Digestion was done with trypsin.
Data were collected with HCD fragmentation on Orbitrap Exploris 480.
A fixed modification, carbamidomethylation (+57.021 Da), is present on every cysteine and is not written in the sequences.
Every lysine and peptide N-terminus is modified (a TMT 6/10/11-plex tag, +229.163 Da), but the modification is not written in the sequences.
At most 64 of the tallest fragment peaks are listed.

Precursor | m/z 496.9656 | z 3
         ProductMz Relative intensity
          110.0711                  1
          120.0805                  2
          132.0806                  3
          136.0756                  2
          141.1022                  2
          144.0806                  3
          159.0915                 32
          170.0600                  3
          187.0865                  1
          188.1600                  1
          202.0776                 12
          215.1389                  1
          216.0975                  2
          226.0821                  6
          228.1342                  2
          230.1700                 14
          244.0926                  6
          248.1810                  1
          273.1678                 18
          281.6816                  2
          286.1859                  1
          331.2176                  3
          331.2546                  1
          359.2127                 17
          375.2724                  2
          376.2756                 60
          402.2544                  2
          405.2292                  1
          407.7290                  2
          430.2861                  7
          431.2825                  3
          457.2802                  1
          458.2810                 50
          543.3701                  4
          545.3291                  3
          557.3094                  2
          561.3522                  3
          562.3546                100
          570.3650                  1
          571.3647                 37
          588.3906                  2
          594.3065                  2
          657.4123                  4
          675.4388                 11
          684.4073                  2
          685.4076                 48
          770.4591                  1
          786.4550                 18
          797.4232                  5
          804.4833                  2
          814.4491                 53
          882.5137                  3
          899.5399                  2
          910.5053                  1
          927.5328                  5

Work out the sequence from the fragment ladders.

The precursor at m/z 496.9656, charge 3+, has a neutral mass of 1487.875 Da.

Stepping through the y ions from the C-terminus, beginning from water plus a proton (19.018):
y1 376.2756: +357.2578 = K(+229.16)
y2 562.3546: +186.0790 = W
y3 675.4388: +113.0842 = L/I
y4 804.4833: +129.0445 = E
Final y -> MH+: 684.40 = an unassigned stretch

Reading the b ions from the N-terminus, with a proton (1.007) as the start:
b1 359.2127: +358.2054 = E with the terminal +229.16
b2 458.2810: +99.0683 = V
b3 571.3647: +113.0837 = L/I
b4 685.4076: +114.0429 = N
b5 814.4491: +129.0415 = E
b6 927.5328: +113.0837 = L/I
Remainder from the last b ion to MH+ minus water: 543.34 = a gap that could be K(+229.16) + W

The match is the peptide EVINELWK. Its calculated mass is 1487.875 Da. These steps cannot tell L from I.

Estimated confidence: very high, 99%
Explained peaks:
m/z 159.0915: immonium W
m/z 216.0975: int(NE-CO)
m/z 226.0821: int(NE-H2O)
m/z 228.1342: int(IN)
m/z 230.1700: cleaved tag
m/z 244.0926: int(NE)
m/z 273.1678: y2-NH3^2
m/z 281.6816: y2^2
m/z 331.2176: a1
m/z 359.2127: b1
m/z 376.2756: y1
m/z 430.2861: a2
m/z 458.2810: b2
m/z 543.3701: a3
m/z 545.3291: y2-NH3
m/z 562.3546: y2
m/z 571.3647: b3
m/z 657.4123: a4
m/z 675.4388: y3
m/z 685.4076: b4
m/z 786.4550: a5
m/z 797.4232: b5-NH3
m/z 804.4833: y4
m/z 814.4491: b5
m/z 899.5399: a6
m/z 910.5053: b6-NH3
m/z 927.5328: b6